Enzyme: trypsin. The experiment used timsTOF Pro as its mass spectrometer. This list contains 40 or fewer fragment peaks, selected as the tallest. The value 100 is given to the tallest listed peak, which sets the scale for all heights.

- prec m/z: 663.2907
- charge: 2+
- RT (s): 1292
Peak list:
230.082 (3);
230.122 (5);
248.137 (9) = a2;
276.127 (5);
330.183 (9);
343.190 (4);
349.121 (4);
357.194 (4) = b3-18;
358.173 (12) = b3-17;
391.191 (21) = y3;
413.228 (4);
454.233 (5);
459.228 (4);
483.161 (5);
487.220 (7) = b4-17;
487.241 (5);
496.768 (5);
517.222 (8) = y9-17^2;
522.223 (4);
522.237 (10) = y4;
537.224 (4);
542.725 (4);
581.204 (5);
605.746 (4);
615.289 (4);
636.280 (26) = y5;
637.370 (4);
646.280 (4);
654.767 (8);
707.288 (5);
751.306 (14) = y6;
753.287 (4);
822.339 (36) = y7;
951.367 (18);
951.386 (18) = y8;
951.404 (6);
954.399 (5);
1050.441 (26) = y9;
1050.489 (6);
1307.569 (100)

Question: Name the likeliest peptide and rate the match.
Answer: {"QFVEADNMTDR": "99%"}

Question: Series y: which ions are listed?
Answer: y3, y4, y5, y6, y7, y8 and y9.

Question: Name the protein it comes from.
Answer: Aminopeptidase N (pepN, Q57EC3), residues 714 to 724.

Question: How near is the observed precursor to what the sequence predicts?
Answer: With a calculated m/z of 663.2932, the error comes to -3.7 ppm.